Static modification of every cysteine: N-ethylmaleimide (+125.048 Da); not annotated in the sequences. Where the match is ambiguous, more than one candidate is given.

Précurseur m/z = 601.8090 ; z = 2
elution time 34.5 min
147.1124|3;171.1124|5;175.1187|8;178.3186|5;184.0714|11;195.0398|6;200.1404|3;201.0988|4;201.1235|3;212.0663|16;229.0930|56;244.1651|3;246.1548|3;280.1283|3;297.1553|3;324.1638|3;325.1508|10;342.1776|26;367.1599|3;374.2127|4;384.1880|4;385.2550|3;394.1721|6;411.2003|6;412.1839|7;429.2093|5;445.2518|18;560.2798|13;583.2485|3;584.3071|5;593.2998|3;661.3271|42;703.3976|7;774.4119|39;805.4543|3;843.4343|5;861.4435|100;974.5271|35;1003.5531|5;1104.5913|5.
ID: NNLSLTDAQAR (prob. 0.99)
From protein: Dephospho-CoA kinase (FGENESH: predicted gene_15.52, A0A0K3CR18); Neutral mass: 1201.603 Da; Order not fixed by the main ion series: none
Assignments:
175.1187 y1
201.0988 a2
201.1235 int. LS
212.0663 b2-NH3
229.0930 b2
246.1548 y2
324.1638 b3-H2O
325.1508 b3-NH3
342.1776 b3
374.2127 y3
411.2003 b4-H2O
412.1839 b4-NH3
429.2093 b4
445.2518 y4
560.2798 y5
593.2998 parent-NH3^2
661.3271 y6
774.4119 y7
843.4343 y8-H2O
861.4435 y8
974.5271 y9

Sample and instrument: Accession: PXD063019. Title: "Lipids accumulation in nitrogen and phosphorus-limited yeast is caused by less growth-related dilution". Species in the dataset: Yarrowia lipolytica and Rhodotorula toruloides. Sample details: strain: IFO0880; material: cells; method: label-free data-dependent acquisition, Orbitrap Fusion Lumos. The protein sample was treated with trypsin for digestion. Peptide fragmentation: HCD.